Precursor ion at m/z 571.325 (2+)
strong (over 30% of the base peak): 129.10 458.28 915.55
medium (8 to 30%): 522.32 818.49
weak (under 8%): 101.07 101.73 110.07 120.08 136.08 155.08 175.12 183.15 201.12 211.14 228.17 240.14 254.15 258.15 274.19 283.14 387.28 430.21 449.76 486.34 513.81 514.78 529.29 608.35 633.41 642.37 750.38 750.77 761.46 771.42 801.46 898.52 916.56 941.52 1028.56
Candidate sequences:
1) LSGLYGTFKR	90%
Theoretical neutral mass: 1140.6291 Da; Bond coverage: 6 of 9; Taxon: Acididesulfobacillus acetoxydans; Measured neutral mass: 1140.635 Da; Residues whose order the peaks leave open: G6-K9
Explained peaks: y1 +R = 175.12, y5 = 608.35, y6 +Y = 771.42, y8 +GL = 941.52, y9 +S = 1028.56, y9^2 = 514.78, b2 +LS = 201.12, b3 +G = 258.15, b3-H2O = 240.14, Imm-F = 120.08, Imm-Y = 136.08
Looks chimeric with: VKPGQFVIVR/2 at m/z 571.86, with b2 = 228.17, y2 = 274.19, y3 = 387.28, y4 = 486.34, y5 = 633.41, y7 = 818.49, y8 = 915.55

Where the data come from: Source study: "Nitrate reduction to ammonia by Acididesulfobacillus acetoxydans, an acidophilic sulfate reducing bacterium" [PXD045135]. Biological source: Acididesulfobacillus acetoxydans. Sample conditions: strain: DSM 29876; material: cells; medium: anoxic basal medium with glycerol and yeast extract; time: mid-exponential phase; treatment: sulfate as electron acceptor (20 mM sulfate). The proteins underwent trypsin digestion. Fragmentation was carried out by HCD, with Orbitrap Exploris 480 as the instrument.